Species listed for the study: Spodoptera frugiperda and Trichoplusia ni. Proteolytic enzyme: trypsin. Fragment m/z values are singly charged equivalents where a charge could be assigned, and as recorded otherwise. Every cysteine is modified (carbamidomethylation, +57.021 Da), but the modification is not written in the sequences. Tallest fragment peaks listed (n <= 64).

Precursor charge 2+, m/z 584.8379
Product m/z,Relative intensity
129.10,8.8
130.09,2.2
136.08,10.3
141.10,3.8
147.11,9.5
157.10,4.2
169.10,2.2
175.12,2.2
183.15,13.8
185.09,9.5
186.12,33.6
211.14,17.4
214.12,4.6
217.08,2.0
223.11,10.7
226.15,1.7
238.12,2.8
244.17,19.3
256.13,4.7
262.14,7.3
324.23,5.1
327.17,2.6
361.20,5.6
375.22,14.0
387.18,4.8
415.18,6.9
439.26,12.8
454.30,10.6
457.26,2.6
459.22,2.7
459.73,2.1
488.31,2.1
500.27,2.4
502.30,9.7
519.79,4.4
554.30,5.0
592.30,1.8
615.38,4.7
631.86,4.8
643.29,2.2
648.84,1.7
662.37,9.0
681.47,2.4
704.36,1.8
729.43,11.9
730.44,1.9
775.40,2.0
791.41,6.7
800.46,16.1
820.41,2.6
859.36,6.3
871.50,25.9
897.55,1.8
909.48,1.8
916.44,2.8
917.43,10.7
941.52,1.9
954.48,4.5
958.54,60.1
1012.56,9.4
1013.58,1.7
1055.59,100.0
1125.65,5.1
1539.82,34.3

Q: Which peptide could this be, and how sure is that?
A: IPSAANINQLK
Est. probability: 99%
Lower-ranked matches: n/a

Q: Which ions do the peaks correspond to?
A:
y1	147.11
y4	502.30
y5	615.38
y6	729.43
y7	800.46
y8	871.50
y9	958.54
y10	1055.59
b2	211.14
b6	554.30
b9	909.48
y1-18	129.10
y1-17	130.09
y9-17	941.52
y10-17^2+	519.79
a2	183.15
int. PS-28	157.10
int. PS	185.09
int. PSA-18	238.12
int. PSA	256.13
int. PSAA	327.17

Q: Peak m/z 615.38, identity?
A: The peak at m/z 615.38 is y5: the last 5 residues (INQLK), charge 1+.